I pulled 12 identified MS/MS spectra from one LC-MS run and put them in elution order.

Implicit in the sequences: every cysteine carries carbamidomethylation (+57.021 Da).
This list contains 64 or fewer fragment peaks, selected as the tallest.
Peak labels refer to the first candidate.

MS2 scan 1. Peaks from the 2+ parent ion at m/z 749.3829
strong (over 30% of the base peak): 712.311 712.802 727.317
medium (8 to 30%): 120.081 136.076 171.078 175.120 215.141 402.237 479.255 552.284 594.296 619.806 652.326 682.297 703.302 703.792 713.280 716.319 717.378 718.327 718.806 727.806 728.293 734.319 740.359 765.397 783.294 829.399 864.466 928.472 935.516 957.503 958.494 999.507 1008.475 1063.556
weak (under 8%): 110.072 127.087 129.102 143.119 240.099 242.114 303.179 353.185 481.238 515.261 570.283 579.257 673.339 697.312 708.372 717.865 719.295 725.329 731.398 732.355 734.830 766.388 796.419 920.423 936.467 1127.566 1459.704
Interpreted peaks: 110.072 = imm. H | 175.120 = y1 | 215.141 = a2 | 303.179 = y2 | 353.185 = b3-H2O | 481.238 = b4-H2O | 515.261 = y4-CH4SO | 552.284 = b5-H2O | 570.283 = b5 | 579.257 = y4 | 619.806 = y10-NH3^2 | 652.326 = b6-NH3 | 716.319 = y5 | 717.378 = prec-CH4SO^2 | 765.397 = y6-CH4SO | 829.399 = y6 | 864.466 = y7-CH4SO | 928.472 = y7 | 999.507 = y8 | 1127.566 = y9
Sequence: ELQQAVLHM[Oxidation]EQR
Assignment confidence: firm
Not ruled out: none in contention
Chemical formula: C62H104N20O21S; Protein: Nucleobindin-1 (NUCB1, Q02818); Observed mass: 1496.751 Da; Order not fixed by the main ion series: E1-Q3, M9-E10

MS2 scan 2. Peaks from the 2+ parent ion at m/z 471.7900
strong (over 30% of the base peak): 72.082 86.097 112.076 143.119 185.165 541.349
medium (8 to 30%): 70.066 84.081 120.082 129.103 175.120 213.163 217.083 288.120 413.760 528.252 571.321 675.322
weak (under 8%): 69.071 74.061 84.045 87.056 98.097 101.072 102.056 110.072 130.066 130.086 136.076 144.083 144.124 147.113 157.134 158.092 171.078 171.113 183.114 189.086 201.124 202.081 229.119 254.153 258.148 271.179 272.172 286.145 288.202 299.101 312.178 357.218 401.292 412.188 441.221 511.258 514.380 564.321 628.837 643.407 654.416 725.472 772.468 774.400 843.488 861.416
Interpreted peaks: 72.082 = imm. V | 84.045 = imm. E-H2O | 86.097 = imm. L/I | 102.056 = imm. E | 143.119 = a2 | 144.124 = a2 isotope | 158.092 = y1-NH3 | 171.113 = b2 | 175.120 = y1 | 271.179 = y2-NH3 | 288.202 = y2 | 401.292 = y3 | 514.380 = y4 | 643.407 = y5 | 772.468 = y6 | 843.488 = y7
Sequence: VAEELILR
Assignment confidence: firm
Not ruled out: none in contention
Chemical formula: C42H75N11O13; Protein: Synaptopodin-2 (SYNPO2, Q9UMS6); Observed mass: 941.565 Da; Order not fixed by the main ion series: none

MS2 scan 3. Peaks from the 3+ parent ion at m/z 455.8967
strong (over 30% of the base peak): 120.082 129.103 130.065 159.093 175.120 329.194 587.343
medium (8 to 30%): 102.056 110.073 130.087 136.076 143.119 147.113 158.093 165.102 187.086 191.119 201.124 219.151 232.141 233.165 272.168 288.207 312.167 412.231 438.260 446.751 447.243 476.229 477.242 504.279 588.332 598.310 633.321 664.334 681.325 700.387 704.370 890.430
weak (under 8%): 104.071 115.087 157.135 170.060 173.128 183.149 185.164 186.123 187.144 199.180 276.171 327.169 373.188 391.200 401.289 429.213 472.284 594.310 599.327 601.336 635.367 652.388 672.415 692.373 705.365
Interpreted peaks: 102.056 = imm. E | 120.082 = imm. F | 158.093 = y1-NH3 | 159.093 = imm. W | 165.102 = y3^2 | 175.120 = y1 | 232.141 = y2 | 276.171 = b2 | 312.167 = y3-NH3 | 329.194 = y3 | 373.188 = b3-H2O | 391.200 = b3 | 412.231 = y4-CH4SO | 476.229 = y4 | 504.279 = b4 | 598.310 = y5-CH4SO | 633.321 = b5 | 704.370 = b6 | 890.430 = b7
Sequence: KFDIEAWM[Oxidation]PGR
Assignment confidence: firm
Not ruled out: none in contention
Chemical formula: C62H92N16O17S; Protein: Serine--tRNA ligase, mitochondrial (SARS2, Q9NP81); Observed mass: 1364.668 Da; Order not fixed by the main ion series: K1-F2

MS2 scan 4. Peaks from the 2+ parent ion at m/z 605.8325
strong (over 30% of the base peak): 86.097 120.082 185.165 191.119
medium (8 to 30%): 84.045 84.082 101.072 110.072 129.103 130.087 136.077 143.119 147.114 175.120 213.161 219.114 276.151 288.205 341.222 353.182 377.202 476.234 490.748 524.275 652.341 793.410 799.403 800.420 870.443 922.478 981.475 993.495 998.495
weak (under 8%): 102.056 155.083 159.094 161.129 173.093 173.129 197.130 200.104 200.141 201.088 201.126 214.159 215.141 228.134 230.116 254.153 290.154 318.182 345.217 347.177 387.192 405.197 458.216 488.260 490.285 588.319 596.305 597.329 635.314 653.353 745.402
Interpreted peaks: 84.045 = imm. E-H2O | 84.082 = imm. K-NH3 | 86.097 = imm. L/I | 102.056 = imm. E | 120.082 = imm. F | 129.103 = y1-H2O | 130.087 = y1-NH3 | 147.114 = y1 | 191.119 = a2 | 219.114 = b2 | 276.151 = y2 | 290.154 = b3 | 318.182 = int GFL | 387.192 = y3-H2O | 405.197 = y3 | 458.216 = y4-H2O | 476.234 = y4 | 488.260 = y9-NH3^2 | 793.410 = y7
Sequence: AFAKGFLAEEK
Assignment confidence: good
Not ruled out: none in contention
Chemical formula: C57H87N13O16; Protein: Retinol dehydrogenase 11 (RDH11, Q8TC12); Observed mass: 1209.650 Da; Order not fixed by the main ion series: A1-F2, G5-L7

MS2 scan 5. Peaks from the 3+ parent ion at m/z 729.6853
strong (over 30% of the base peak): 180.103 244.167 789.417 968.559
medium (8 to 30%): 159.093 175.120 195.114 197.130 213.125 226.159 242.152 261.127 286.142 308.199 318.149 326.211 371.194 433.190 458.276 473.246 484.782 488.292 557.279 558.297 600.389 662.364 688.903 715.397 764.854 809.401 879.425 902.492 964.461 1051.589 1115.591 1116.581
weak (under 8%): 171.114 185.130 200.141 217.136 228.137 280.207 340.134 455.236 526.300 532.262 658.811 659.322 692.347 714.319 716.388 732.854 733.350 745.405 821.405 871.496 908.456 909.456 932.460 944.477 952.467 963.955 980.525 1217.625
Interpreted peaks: 197.130 = b2-CH4SO | 261.127 = b2 | 318.149 = b3 | 658.811 = y12^2 | 714.319 = y6 | 732.854 = y14-CH4SO^2 | 733.350 = y14-CH4SO^2 isotope | 764.854 = y14^2 | 821.405 = y15^2 | 963.955 = y18^2 | 964.461 = y18^2 isotope | 1217.625 = b12-H2O
Sequence: IM[Oxidation]GLDLPDGGHLTHGFM[Oxidation]TDK
Assignment confidence: good
Not ruled out: none in contention
Chemical formula: C94H147N25O31S2; Protein: Serine hydroxymethyltransferase, cytosolic (SHMT1, P34896); Observed mass: 2186.034 Da; Order not fixed by the main ion series: I1-M2, L4-D5, P7-D8, G9-H14, G15-K20

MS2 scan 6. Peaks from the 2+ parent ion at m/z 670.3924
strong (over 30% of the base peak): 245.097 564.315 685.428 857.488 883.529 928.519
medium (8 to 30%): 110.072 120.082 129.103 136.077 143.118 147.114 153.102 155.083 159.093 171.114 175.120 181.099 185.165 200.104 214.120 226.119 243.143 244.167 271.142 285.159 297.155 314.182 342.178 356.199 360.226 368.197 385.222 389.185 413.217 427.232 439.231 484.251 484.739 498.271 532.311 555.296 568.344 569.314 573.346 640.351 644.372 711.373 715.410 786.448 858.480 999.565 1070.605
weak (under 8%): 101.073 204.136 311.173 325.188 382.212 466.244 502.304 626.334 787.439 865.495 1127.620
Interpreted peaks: 175.120 = y1 | 214.120 = b3 | 285.159 = b4 | 356.199 = b5 | 427.232 = b6 | 498.271 = b7 | 569.314 = b8 | 640.351 = b9 | 711.373 = b10
Sequence: AAAAAAAAAARARAR
Assignment confidence: good
Not ruled out: none in contention
Chemical formula: C54H98N24O16; Protein: AT-rich interactive domain-containing protein 1B (ARID1B, Q8NFD5); Observed mass: 1338.770 Da; Order not fixed by the main ion series: R11-A14

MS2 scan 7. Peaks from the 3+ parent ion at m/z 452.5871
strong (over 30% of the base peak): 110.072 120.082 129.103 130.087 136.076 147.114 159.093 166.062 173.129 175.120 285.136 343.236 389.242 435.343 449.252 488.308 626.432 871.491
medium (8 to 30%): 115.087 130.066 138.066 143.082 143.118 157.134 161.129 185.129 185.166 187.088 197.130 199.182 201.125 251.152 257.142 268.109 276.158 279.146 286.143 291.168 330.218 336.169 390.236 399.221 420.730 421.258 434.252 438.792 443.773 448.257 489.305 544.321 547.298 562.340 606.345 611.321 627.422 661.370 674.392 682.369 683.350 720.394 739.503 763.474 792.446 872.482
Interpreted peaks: 110.072 = imm. H | 120.082 = imm. F | 129.103 = y1-H2O | 130.087 = y1-NH3 | 147.114 = y1 | 173.129 = a2 | 201.125 = b2 | 291.168 = y3 | 871.491 = y8
Sequence: SLFHPEQLLSGK
Assignment confidence: good
Not ruled out: none in contention
Chemical formula: C62H98N16O18; Protein: Tubulin alpha chain-like 3 (TUBAL3, A6NHL2); Observed mass: 1354.739 Da; Order not fixed by the main ion series: S1-L2, F3-H4, P5-L9, S10-G11

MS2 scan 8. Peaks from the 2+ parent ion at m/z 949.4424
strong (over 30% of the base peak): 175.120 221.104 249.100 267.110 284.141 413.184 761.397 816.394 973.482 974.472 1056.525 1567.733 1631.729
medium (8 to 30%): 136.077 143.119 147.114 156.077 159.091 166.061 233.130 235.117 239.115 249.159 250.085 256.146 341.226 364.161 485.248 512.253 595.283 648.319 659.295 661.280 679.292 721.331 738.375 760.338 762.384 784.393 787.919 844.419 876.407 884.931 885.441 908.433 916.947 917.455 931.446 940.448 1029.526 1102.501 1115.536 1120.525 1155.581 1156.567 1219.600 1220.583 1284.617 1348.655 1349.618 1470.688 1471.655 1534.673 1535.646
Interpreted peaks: 136.077 = imm. Y | 159.091 = imm. W | 175.120 = y1 | 239.115 = a2 | 249.100 = b2-H2O | 256.146 = int PW-CO | 267.110 = b2 | 284.141 = int PW | 364.161 = b3 | 413.184 = int PWE | 485.248 = y3 | 512.253 = int PWEV | 648.319 = y4 | 661.280 = b5-H2O | 679.292 = b5 | 760.338 = b6-H2O | 761.397 = y5 | 816.394 = y12^2 | 876.407 = y13-NH3^2 | 973.482 = y7 | 1056.525 = y8-CH4SO | 1102.501 = y8-H2O | 1120.525 = y8 | 1219.600 = y9 | 1349.618 = b11-CH4SO | 1631.729 = y12
Sequence: EHPWEVM[Oxidation]PDLYFYR
Assignment confidence: firm
Not ruled out: none in contention
Chemical formula: C90H120N20O24S; Observed mass: 1896.870 Da; Order not fixed by the main ion series: E1-H2, W4-E5, P8-D9, F12-Y13

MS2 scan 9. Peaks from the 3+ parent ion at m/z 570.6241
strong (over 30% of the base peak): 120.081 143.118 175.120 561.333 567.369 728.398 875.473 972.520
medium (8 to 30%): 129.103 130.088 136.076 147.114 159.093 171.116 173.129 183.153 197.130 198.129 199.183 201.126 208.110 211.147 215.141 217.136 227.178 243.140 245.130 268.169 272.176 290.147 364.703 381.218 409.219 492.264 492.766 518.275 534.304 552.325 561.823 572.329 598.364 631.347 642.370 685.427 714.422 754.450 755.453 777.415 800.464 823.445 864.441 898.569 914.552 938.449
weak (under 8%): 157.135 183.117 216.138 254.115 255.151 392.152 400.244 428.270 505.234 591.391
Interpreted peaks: 120.081 = imm. F | 175.120 = y1 | 392.152 = b3 | 492.264 = y4 | 505.234 = b4 | 777.415 = y7 | 864.441 = y8
Sequence: FDEILEVSDGIM[Oxidation]VAR
Assignment confidence: good
Not ruled out: none in contention
Chemical formula: C74H120N18O26S; Protein: Pyruvate kinase PKLR (PKLR, P30613); Observed mass: 1708.850 Da; Order not fixed by the main ion series: F1-E3, L5-V7, D9-I11, M12-A14

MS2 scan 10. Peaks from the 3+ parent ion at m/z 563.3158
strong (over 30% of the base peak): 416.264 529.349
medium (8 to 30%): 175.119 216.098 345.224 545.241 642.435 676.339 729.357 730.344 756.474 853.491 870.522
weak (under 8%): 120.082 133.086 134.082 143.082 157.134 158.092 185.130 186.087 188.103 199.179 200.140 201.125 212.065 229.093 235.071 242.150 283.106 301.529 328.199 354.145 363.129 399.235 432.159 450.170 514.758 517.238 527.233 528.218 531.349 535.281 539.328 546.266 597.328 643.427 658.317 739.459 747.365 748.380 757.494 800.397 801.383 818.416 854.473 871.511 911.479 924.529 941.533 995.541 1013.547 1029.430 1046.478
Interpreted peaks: 143.082 = int AA | 157.134 = int LA-CO | 158.092 = y1-NH3 | 175.119 = y1 | 185.130 = int LA | 186.087 = int AN | 188.103 = a2 | 201.125 = int SL | 216.098 = b2 | 229.093 = int NN | 242.150 = int LAG | 328.199 = y3-NH3 | 345.224 = y3 | 363.129 = b3 | 399.235 = y4-NH3 | 416.264 = y4 | 432.159 = b4-H2O | 450.170 = b4 | 529.349 = y5 | 545.241 = b5-H2O | 642.435 = y6 | 658.317 = b6-H2O | 676.339 = b6 | 729.357 = b7-H2O | 730.344 = b7-NH3 | 739.459 = y7-NH3 | 747.365 = b7 | 756.474 = y7 | 800.397 = b8-H2O | 801.383 = b8-NH3 | 818.416 = b8 | 853.491 = y8-NH3 | 870.522 = y8 | 924.529 = y9-NH3 | 1046.478 = b10
Sequence: NTM[Oxidation]SLLAANNLLAGLR
Assignment confidence: firm
Not ruled out: none in contention
Chemical formula: C71H126N22O23S; Protein: Glyoxylate reductase/hydroxypyruvate reductase (GRHPR, Q9UBQ7); Observed mass: 1686.926 Da; Order not fixed by the main ion series: N1-T2, G14-L15

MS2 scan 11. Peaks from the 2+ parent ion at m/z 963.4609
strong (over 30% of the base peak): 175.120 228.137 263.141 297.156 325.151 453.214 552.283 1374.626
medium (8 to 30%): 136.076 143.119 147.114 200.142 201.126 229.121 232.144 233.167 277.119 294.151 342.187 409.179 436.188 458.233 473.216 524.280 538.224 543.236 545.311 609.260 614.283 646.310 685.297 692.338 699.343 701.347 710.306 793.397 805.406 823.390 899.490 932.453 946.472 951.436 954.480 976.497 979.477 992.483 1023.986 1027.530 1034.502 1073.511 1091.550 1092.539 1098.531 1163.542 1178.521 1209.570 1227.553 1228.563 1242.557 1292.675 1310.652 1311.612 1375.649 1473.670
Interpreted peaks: 147.114 = y1 | 200.142 = int VQ-CO | 228.137 = int VQ | 277.119 = y2-NH3 | 294.151 = y2 | 297.156 = a3 | 325.151 = b3 | 409.179 = y3 | 436.188 = b4-NH3 | 453.214 = b4 | 538.224 = y4 | 552.283 = b5 | 609.260 = y5 | 614.283 = y10^2 | 646.310 = y6-CH4SO | 699.343 = b6 | 710.306 = y6 | 823.390 = y7 | 951.436 = y8 | 1098.531 = y9 | 1209.570 = y10-H2O | 1227.553 = y10 | 1228.563 = y10 isotope | 1374.626 = y11 | 1473.670 = y12
Sequence: [Gln->pyro-Glu]-QNVQVFEFQLTAEDM[Oxidation]K
Assignment confidence: firm
Not ruled out: none in contention
Chemical formula: C85H128N20O29S; Protein: Aldo-keto reductase family 1 member C3 (AKR1C3, P42330); Observed mass: 1924.907 Da; Order not fixed by the main ion series: Q1-V3

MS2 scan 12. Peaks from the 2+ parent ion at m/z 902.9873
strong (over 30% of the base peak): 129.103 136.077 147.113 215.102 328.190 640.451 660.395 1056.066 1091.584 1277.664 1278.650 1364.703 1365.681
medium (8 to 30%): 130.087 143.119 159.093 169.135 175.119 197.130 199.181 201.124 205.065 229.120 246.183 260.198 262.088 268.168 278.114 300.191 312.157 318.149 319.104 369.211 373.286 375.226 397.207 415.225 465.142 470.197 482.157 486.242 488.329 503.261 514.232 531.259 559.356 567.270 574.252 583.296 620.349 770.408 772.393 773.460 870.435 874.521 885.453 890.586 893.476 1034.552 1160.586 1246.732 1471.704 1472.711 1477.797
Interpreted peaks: 129.103 = y1-H2O | 130.087 = y1-NH3 | 147.113 = y1 | 159.093 = imm. W | 215.102 = b2 | 246.183 = y2 | 300.191 = a3 | 328.190 = b3 | 375.226 = y3 | 559.356 = y5 | 660.395 = y6 | 874.521 = y8 | 1034.552 = y9 | 1091.584 = y10 | 1277.664 = y11 | 1364.703 = y12 | 1477.797 = y13
Sequence: VDIISWGCTITALEVK
Assignment confidence: firm
Not ruled out: none in contention
Chemical formula: C81H133N19O25S; Protein: Galactose mutarotase (GALM, Q96C23); Observed mass: 1803.960 Da; Order not fixed by the main ion series: V1-D2, T9-I10, A12-L13

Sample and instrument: The sample was sourced from Homo sapiens. Recorded for this sample: material: kidney biopsy, formalin-fixed paraffin-embedded; clinical group: focal segmental glomerulosclerosis (children). Proteins were cut into peptides with trypsin. Acquisition details: instrument Q Exactive HF, fragmentation HCD.